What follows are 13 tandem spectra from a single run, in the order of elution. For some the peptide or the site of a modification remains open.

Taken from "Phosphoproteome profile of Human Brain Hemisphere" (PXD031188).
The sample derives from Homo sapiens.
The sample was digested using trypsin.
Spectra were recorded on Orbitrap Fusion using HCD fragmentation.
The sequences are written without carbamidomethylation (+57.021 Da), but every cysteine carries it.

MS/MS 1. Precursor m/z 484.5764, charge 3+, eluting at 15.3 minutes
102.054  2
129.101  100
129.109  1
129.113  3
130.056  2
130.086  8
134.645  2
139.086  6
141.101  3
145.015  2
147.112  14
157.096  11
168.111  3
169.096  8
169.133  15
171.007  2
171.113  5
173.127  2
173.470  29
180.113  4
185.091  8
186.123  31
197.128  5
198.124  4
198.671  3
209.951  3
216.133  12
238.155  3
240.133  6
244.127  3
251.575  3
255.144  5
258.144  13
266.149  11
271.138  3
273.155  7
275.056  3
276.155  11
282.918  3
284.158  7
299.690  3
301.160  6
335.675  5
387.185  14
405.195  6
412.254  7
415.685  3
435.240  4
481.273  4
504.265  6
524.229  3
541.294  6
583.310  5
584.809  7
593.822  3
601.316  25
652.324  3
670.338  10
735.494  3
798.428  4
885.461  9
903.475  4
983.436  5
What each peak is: 102.054 -> imm(E), 129.101 -> y1-H2O, 130.086 -> y1-NH3, 147.112 -> y1, 157.096 -> int SP-CO, 168.111 -> b2-H2O, 169.096 -> b2-NH3, 169.133 -> int PV-CO, 185.091 -> int SP, 186.123 -> b2, 197.128 -> int PV, 198.124 -> int KS-H2O, 216.133 -> int KS, 255.144 -> b3-H2O, 258.144 -> y2-H2O, 266.149 -> int SPV-H2O, 273.155 -> b3, 276.155 -> y2, 284.158 -> int SPV, 301.160 -> y5++, 335.675 -> y6-H3PO4++, 387.185 -> y3-H2O, 405.195 -> y3, 412.254 -> int KSPV, 504.265 -> y4, 541.294 -> y10-H3PO4++, 583.310 -> y5-H2O, 584.809 -> y11-H3PO4++, 601.316 -> y5, 670.338 -> y6-H3PO4, 798.428 -> y7-H3PO4, 885.461 -> y8-H3PO4, 983.436 -> y8
Match: GKSPVSKS(ph)PVEEK
Reliability: near certain
Intensity explained: 77%; Source protein: Neurofilament medium polypeptide (NEFM, P07197)

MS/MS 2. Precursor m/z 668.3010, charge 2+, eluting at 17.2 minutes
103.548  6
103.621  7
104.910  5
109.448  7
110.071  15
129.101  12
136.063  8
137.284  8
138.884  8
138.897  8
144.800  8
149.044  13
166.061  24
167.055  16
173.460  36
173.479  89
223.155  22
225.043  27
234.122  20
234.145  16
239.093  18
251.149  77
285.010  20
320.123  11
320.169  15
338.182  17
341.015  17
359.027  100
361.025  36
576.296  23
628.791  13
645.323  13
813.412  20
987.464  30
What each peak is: 110.071 -> imm(H), 129.101 -> y1-H2O, 223.155 -> a2, 234.145 -> y2, 251.149 -> b2, 320.169 -> b3-H2O, 338.182 -> b3, 576.296 -> y6, 645.323 -> y7-H3PO4, 813.412 -> y9-H3PO4, 987.464 -> y11-H3PO4
Match: LHSSPAS(ph)PSSASK
Reliability: very likely
Intensity explained: 34%; Source protein: Protein bassoon (BSN, Q9UPA5)

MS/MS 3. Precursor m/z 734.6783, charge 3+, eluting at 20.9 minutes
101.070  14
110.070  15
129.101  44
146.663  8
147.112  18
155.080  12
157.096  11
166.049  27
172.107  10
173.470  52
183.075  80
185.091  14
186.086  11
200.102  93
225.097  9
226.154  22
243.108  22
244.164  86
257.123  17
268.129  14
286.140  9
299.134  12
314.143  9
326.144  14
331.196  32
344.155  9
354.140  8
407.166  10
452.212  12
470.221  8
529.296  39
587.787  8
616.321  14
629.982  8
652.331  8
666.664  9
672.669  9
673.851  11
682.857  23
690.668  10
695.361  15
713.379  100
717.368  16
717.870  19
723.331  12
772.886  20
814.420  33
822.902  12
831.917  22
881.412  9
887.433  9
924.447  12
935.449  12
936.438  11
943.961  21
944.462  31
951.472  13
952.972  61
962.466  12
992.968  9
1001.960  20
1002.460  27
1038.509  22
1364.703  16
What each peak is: 101.070 -> imm(Q), 110.070 -> imm(H), 129.101 -> y1-H2O, 147.112 -> y1, 157.096 -> y3-H2O++, 172.107 -> a2, 183.075 -> b2-NH3, 185.091 -> int PS, 186.086 -> int QG, 200.102 -> b2, 225.097 -> int SH, 226.154 -> y2-H2O, 243.108 -> int QGG, 244.164 -> y2, 257.123 -> b3, 268.129 -> int TPS-H2O, 286.140 -> int TPS, 314.143 -> b4, 326.144 -> int SHT, 331.196 -> y3, 344.155 -> int GGQT, 470.221 -> int PSPTS, 529.296 -> y5, 616.321 -> y6, 673.851 -> y13-H2O++, 682.857 -> y13++, 695.361 -> y7-H2O, 713.379 -> y7, 717.368 -> y14-H3PO4++, 717.870 -> y14-H3PO4++ M+1, 814.420 -> y8, 831.917 -> y16-H3PO4++, 887.433 -> b18-H3PO4++, 952.972 -> y19-H3PO4++, 1001.960 -> y19++, 1002.460 -> y19++ M+1, 1038.509 -> y10, 1364.703 -> y13
Match: AQGGQTQS(ph)PTKSHTPSPTSPK
Reliability: near certain
Intensity explained: 73%; Source protein: Adenylyl cyclase-associated protein 2 (CAP2, P40123)

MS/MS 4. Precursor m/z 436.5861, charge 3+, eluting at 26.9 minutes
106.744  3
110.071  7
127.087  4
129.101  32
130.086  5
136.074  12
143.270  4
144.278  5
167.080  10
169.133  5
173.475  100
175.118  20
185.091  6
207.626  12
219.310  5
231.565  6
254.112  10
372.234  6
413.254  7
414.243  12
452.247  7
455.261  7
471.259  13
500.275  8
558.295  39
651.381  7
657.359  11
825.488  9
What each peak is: 175.118 -> y1, 207.626 -> y4++, 414.243 -> y4, 452.247 -> int PSAPV, 455.261 -> b5, 471.259 -> y5, 558.295 -> y6, 651.381 -> b7, 657.359 -> y7
Match: AKPSAPVVSGPAAR
Reliability: very likely
Intensity explained: 35%

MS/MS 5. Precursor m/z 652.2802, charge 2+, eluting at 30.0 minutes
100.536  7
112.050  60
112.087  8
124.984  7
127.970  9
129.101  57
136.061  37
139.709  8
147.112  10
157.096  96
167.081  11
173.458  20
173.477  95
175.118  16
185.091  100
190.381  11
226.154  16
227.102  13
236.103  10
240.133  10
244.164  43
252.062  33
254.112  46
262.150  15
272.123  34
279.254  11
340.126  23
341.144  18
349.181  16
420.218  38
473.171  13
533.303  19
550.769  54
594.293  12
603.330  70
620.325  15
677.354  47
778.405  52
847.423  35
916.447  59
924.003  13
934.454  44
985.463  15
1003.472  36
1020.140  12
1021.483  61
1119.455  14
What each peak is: 112.087 -> imm(R-NH3), 157.096 -> a2, 167.081 -> b2-H2O, 175.118 -> y1, 185.091 -> b2, 254.112 -> b3-H2O, 262.150 -> y2, 272.123 -> b3, 341.144 -> b4-H2O, 349.181 -> y3, 420.218 -> y4, 533.303 -> y5, 677.354 -> y7, 778.405 -> y8, 847.423 -> y9-H3PO4, 934.454 -> y10-H3PO4, 1021.483 -> y11-H3PO4, 1119.455 -> y11
Match: SPSSS(ph)TGSIASSR
Reliability: very likely
Other contenders: SPSS(ph)STGSIASSR (long shot)
The site of the modification is ambiguous.
Intensity explained: 46%; Source protein: Disintegrin and metalloproteinase domain-containing protein 22 (ADAM22, Q9P0K1)

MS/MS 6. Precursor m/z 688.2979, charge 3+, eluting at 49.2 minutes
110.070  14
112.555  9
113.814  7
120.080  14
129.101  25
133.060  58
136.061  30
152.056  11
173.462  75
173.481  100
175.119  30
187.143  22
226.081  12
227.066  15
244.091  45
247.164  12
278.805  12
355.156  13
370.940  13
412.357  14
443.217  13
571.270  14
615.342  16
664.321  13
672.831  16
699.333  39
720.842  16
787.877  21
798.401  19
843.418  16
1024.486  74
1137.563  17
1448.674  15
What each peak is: 110.070 -> imm(H), 120.080 -> imm(F), 175.119 -> y1, 226.081 -> b2-H2O, 227.066 -> b2-NH3, 244.091 -> b2, 443.217 -> y3, 571.270 -> y4, 672.831 -> y11-NH3++, 699.333 -> y5, 787.877 -> y14-H3PO4++, 798.401 -> y6, 1024.486 -> y8
Match: DQFGS(ph)SHSLPEVQQHMR
Reliability: toss-up
Other contenders: DQFGSS(ph)HSLPEVQQHMR (long shot); DQFGSSHS(ph)LPEVQQHMR (long shot)
The site of the modification is ambiguous.
Source protein: Protein piccolo (PCLO, Q9Y6V0)

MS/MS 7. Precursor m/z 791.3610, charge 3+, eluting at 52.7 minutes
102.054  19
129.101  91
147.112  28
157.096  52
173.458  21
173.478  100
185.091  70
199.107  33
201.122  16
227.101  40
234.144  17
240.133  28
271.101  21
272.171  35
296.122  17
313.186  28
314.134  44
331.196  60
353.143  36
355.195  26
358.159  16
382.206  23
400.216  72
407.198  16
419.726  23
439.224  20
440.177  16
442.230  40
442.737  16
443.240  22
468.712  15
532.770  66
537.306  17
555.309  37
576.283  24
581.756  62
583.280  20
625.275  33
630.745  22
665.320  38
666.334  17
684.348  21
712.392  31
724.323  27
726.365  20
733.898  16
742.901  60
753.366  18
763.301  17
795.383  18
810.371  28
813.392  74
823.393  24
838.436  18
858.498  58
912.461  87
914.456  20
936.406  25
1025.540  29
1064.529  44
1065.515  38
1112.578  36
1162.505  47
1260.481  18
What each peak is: 102.054 -> imm(E), 129.101 -> y1-H2O, 147.112 -> y1, 157.096 -> a2, 185.091 -> b2, 199.107 -> int PE-CO, 201.122 -> int LS, 227.101 -> int PE, 234.144 -> y2, 296.122 -> b3-H2O, 313.186 -> y3-H2O, 314.134 -> b3, 331.196 -> y3, 355.195 -> int PEK, 358.159 -> int EEV, 400.216 -> y4-H3PO4, 407.198 -> b7++, 442.230 -> b4, 468.712 -> y9-H3PO4++, 537.306 -> b5-H2O, 555.309 -> b5, 581.756 -> y11-H3PO4++, 625.275 -> y12-H3PO4++, 630.745 -> y11++, 666.334 -> b6-H2O, 684.348 -> b6, 712.392 -> y7-H3PO4, 726.365 -> int PEKIEE, 795.383 -> b7-H2O, 810.371 -> y7, 813.392 -> b7, 912.461 -> b8, 936.406 -> y9-H3PO4, 1025.540 -> b9, 1112.578 -> b10, 1162.505 -> y11-H3PO4, 1260.481 -> y11
Match: SPEKIEEVLSPEGS(ph)PSKS(ph)PSK
Reliability: very likely
Intensity explained: 61%; Source protein: Gamma-adducin (ADD3, Q9UEY8)

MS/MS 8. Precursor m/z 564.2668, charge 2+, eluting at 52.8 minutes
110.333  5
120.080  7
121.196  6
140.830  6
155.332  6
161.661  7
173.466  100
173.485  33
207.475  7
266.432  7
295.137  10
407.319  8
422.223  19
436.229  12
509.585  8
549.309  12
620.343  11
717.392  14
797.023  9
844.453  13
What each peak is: 120.080 -> imm(F), 436.229 -> y3, 549.309 -> y4, 620.343 -> y5, 717.392 -> y6
Match: AATS(ph)PALFNR
Reliability: likely
Other contenders: AAT(ph)SPALFNR (long shot)
The site of the modification is ambiguous.
Source protein: Cytoplasmic dynein 1 heavy chain 1 (DYNC1H1, Q14204)

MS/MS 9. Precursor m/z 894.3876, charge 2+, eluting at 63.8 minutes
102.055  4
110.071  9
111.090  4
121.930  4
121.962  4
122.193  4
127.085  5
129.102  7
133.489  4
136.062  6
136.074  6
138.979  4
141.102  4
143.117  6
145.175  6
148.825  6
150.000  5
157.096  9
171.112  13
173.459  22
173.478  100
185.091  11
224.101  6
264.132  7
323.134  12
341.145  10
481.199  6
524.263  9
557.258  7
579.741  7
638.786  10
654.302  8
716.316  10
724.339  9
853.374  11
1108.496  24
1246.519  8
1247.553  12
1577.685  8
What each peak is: 102.055 -> imm(E), 136.074 -> imm(Y), 143.117 -> a2, 171.112 -> b2, 524.263 -> y3, 724.339 -> y5, 853.374 -> y6, 1108.496 -> y9, 1246.519 -> b13-H2O
Match: VAAPSSS(ph)PSAEAEYWR
Reliability: toss-up
Other contenders: VAAPS(ph)SSPSAEAEYWR (long shot); VAAPSS(ph)SPSAEAEYWR (long shot)
The site of the modification is ambiguous.
Source protein: Brefeldin A-inhibited guanine nucleotide-exchange protein 3 (ARFGEF3, Q5TH69)

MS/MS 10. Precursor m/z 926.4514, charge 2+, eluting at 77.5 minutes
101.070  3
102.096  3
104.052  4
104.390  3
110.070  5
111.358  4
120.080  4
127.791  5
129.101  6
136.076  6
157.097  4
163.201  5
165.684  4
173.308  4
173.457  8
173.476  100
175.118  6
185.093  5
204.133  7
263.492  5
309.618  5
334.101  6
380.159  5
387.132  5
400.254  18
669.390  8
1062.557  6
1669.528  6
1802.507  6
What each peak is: 101.070 -> imm(Q), 104.052 -> imm(M), 129.101 -> y1-H2O, 204.133 -> y2, 334.101 -> b3, 387.132 -> b4-H2O, 400.254 -> y4, 669.390 -> y7, 1062.557 -> y10
Match: MDSAVQASLS(ph)LPATPVGK
Reliability: likely
Other contenders: MDSAVQAS(ph)LSLPATPVGK (long shot)
The site of the modification is ambiguous.
Source protein: Nuclear distribution protein nudE-like 1 (NDEL1, Q9GZM8)

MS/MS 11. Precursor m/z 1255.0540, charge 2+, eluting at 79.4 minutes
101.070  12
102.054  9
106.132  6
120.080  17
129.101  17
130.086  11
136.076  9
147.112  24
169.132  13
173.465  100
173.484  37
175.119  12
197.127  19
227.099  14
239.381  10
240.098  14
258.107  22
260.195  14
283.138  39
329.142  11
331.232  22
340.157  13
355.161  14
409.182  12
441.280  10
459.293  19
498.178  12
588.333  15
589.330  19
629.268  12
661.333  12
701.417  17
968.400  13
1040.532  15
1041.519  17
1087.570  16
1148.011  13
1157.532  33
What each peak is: 101.070 -> imm(Q), 102.054 -> imm(E), 129.101 -> y1-H2O, 130.086 -> y1-NH3, 147.112 -> y1, 169.132 -> a2, 197.127 -> b2, 260.195 -> y2, 283.138 -> int PGQ, 329.142 -> int EQA, 331.232 -> y3, 441.280 -> y4-H2O, 459.293 -> y4, 588.333 -> y5, 701.417 -> y6
Match: VPGQGSS(ph)EDDLQEEEQIEQAIK
Reliability: toss-up
Other contenders: VPGQGS(ph)SEDDLQEEEQIEQAIK (toss-up)
The site of the modification is ambiguous.
Source protein: Secretogranin-2 (SCG2, P13521)

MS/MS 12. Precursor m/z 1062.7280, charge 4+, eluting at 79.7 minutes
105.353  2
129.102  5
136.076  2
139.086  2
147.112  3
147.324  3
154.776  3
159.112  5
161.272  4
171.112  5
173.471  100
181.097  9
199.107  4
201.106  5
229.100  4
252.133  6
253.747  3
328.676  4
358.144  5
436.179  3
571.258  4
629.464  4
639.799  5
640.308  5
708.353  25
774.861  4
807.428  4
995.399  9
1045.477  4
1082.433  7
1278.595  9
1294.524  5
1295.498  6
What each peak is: 129.102 -> y1-H2O, 136.076 -> imm(Y), 147.112 -> y1, 159.112 -> a2, 358.144 -> int PME, 639.799 -> y11++, 708.353 -> y6, 807.428 -> y7, 995.399 -> b9, 1082.433 -> b10, 1278.595 -> y11
Match: SVYSDRGDDSPDSS(ph)PEEQKSVIEIPTAPMENVPFTESK
Reliability: long shot
Other contenders: SVYSDRGDDSPDSSPEEQKS(ph)VIEIPTAPMENVPFTESK (long shot); SVYSDRGDDSPDS(ph)SPEEQKSVIEIPTAPMENVPFTESK (long shot)
The site of the modification is ambiguous.

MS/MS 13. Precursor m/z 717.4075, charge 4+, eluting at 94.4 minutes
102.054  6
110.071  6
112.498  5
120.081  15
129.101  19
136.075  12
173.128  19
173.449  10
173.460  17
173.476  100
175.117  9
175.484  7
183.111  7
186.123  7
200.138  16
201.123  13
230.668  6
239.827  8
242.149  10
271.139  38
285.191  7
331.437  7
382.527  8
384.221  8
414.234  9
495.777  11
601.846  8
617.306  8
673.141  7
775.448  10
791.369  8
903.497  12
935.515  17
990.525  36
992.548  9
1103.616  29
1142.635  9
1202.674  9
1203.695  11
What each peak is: 102.054 -> imm(E), 129.101 -> a2, 175.117 -> y1, 271.139 -> b3, 285.191 -> int VGK, 384.221 -> b4, 414.234 -> int VGKE, 495.777 -> y8++, 601.846 -> y10++, 775.448 -> y6, 903.497 -> y7, 935.515 -> y16++, 990.525 -> y8, 1103.616 -> y9, 1202.674 -> y10
Match: VGNLTVVGKEPESILQVLSQMEKIVR
Reliability: very likely
Intensity explained: 41%; Source protein: Aspartate aminotransferase, cytoplasmic (GOT1, P17174)